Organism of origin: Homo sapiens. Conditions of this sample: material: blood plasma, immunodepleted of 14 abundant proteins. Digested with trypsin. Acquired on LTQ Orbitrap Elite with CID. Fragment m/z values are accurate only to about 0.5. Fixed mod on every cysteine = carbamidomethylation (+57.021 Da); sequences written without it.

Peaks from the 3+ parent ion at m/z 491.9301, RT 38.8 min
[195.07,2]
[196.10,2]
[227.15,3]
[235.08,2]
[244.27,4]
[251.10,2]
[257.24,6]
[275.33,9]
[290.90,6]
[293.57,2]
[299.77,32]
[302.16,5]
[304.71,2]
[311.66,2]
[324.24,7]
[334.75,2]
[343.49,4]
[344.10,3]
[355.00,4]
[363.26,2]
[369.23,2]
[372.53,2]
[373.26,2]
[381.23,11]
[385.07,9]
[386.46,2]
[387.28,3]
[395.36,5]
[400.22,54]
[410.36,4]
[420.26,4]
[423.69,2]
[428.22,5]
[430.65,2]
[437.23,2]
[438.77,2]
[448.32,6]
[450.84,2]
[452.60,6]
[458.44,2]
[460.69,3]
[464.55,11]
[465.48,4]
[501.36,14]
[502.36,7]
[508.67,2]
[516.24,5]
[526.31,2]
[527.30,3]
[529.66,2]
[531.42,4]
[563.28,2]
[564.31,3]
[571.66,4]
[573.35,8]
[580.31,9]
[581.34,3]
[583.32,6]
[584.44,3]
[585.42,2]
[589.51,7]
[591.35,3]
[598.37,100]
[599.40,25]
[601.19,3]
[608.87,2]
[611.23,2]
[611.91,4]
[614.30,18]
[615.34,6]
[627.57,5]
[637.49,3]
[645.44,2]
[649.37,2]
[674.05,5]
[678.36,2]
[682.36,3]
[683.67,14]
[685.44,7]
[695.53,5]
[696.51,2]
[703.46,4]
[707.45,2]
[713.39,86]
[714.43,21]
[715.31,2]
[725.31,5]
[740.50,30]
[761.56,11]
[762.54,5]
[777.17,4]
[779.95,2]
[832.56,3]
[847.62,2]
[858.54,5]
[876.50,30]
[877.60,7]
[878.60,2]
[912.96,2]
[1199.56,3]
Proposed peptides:
* [Formyl]-GDKVWVYPPEKK (prob. 85%)
* none of these (prob. 15%)
Modified residues: formylation on the N-terminus | Theoretical neutral mass: 1472.7664 Da | Intensity explained: 54% | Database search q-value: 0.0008 | Taxon: Homo sapiens | Precursor neutral mass: 1472.768 Da | Order not shown by the fragments: G1-D2, P9-E10
Peak identities: 598.37 = y5, 713.39 = b6, 299.77 = y5++, 876.50 = b7, 599.40 = y5 isotope, 714.43 = b6 isotope, 614.30 = b5, 501.36 = y4, 761.56 = y6, 381.23 = y6++, 275.33 = y2, 580.31 = y5-H2O, 573.35 = y9++, 877.60 = b7 isotope, 257.24 = y2-H2O, 615.34 = b5 isotope, 428.22 = b4, 762.54 = y6 isotope, 637.49 = y10++, 1199.56 = b10, 387.28 = y3-NH3